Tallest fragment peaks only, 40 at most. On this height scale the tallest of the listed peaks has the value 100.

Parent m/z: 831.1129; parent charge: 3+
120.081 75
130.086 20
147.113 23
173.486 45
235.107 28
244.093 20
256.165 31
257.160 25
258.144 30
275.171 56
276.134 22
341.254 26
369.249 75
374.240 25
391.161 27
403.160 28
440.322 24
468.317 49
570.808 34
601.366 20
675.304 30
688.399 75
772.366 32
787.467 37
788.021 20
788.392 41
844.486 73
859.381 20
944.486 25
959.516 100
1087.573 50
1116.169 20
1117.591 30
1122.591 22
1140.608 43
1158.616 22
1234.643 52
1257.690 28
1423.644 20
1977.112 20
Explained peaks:
mz,ion
959.516,y9
120.081,immonium F
369.249,b4
688.399,y6
844.486,y8
275.171,y2
1234.643,y11
1087.573,y10
468.317,b5
1140.608,b13-H2O
787.467,y7
256.165,b3
258.144,y2-NH3
1257.690,b14
391.161,int(FQD)
341.254,a4
257.160,y2-H2O
944.486,b11
374.240,y3
440.322,a5
147.113,y1
276.134,int(FQ)
1158.616,b13
130.086,y1-NH3
244.093,int(QD)
601.366,y5
First choice: VGVLVGTGM[Oxidation]GGLTVFQDGVSNLVQK (almost certain, 99%)
Mods: oxidation on M9
Theoretical neutral mass: 2490.3152 Da
Cleavages seen: 15 of 24
Order not fixed by the main ion series: V1-V3, G6-G11, L12-T13, N21-L22

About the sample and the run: Species: Chlamydomonas reinhardtii. Recorded for this sample: material: soluble secretome of mating gametes; extract: SDS-PAGE gel slice, tryptic digest. The sample was digested using trypsin. The mass spectrometer used for acquisition was Orbitrap Fusion.